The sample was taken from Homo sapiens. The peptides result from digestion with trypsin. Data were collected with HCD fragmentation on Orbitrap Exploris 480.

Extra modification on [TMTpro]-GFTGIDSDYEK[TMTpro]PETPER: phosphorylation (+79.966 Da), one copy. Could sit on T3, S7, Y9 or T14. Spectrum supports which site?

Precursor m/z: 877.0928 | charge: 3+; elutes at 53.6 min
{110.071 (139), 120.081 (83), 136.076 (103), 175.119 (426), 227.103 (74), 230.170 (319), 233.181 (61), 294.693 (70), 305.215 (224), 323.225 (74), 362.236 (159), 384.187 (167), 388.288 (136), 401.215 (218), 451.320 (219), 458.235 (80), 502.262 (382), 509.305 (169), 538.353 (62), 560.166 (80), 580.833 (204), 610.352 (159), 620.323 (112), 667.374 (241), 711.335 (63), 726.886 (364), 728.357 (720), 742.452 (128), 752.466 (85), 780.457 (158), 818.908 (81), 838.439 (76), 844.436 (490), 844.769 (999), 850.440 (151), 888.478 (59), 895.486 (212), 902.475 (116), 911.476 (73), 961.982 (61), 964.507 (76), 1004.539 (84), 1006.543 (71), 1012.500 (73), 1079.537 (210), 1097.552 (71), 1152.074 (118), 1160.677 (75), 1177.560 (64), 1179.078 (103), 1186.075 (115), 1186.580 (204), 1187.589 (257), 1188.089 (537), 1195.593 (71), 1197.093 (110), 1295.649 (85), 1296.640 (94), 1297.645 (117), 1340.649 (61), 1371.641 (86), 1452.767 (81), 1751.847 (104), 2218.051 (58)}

The ions y9++ at 726.886 and y9 at 1452.767 fit S7 and not Y9. There is a fit between b3 at 610.352, b4 at 667.374 and b6 at 895.486 and S7, and none between b3 at 610.352, b4 at 667.374 and b6 at 895.486 and T3. Compatible with y4 at 502.262, y9++ at 726.886 and y6 at 728.357: S7. Not compatible: T14. So it is S7: [TMTpro]-GFTGIDS[Phospho]DYEK[TMTpro]PETPER.

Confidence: 0.99
Labelled peaks: 120.08 = imm. F, 136.08 = imm. Y, 175.12 = y1, 227.10 = internal PE, 305.22 = tag ion, 362.24 = b1, 384.19 = y3-NH3, 401.22 = y3, 502.26 = y4, 509.31 = b2, 580.83 = y7++, 610.35 = b3, 667.37 = b4, 711.34 = y6-NH3, 726.89 = y9++, 728.36 = y6, 752.47 = a5, 780.46 = b5, 818.91 = y11-H3PO4++, 844.44 = precursor-H3PO4+++, 844.77 = precursor-H3PO4+++ isotope, 895.49 = b6, 902.48 = b11-H3PO4++, 964.51 = b7-H3PO4, 1079.54 = b8-H3PO4, 1371.64 = b10-H3PO4, 1452.77 = y9, 1751.85 = y12-H3PO4